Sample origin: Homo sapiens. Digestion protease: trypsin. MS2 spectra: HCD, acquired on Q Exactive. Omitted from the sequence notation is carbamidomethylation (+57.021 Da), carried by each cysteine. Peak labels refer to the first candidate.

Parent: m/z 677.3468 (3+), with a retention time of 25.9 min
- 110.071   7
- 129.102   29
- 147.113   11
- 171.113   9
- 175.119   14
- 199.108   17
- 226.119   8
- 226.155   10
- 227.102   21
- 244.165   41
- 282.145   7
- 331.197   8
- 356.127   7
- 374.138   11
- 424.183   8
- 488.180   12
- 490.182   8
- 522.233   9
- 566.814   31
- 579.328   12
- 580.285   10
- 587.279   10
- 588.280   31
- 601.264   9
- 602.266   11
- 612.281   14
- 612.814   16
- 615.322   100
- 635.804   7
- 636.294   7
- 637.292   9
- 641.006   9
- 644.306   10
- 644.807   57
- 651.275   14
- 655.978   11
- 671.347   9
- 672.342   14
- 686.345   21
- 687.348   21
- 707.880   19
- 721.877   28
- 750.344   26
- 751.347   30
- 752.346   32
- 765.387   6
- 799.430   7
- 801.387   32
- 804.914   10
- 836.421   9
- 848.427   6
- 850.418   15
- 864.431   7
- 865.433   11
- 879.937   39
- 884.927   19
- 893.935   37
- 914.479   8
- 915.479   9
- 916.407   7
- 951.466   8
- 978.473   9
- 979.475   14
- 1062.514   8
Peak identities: y1 +K at 147.113, y2 +P at 244.165, y3 +S at 331.197, y5 +PC at 588.280, y6 +V at 687.348, y7 +N at 801.387, b11²⁺ at 615.322, b12²⁺ +N at 672.342, b13²⁺ +V at 721.877, b15²⁺ +PC at 850.418, b16²⁺ +S at 893.935, y1-H2O at 129.102, y2-H2O at 226.155, b3-H2O at 226.119, b16-H2O²⁺ at 884.927, prec-H2O³⁺ at 671.347
Proposed sequence: GSVFLRNPSRN[Deamidated]NVPCSPK
How sure: favoured, 80%
Close rivals: none found
Measured neutral mass: 2029.019 Da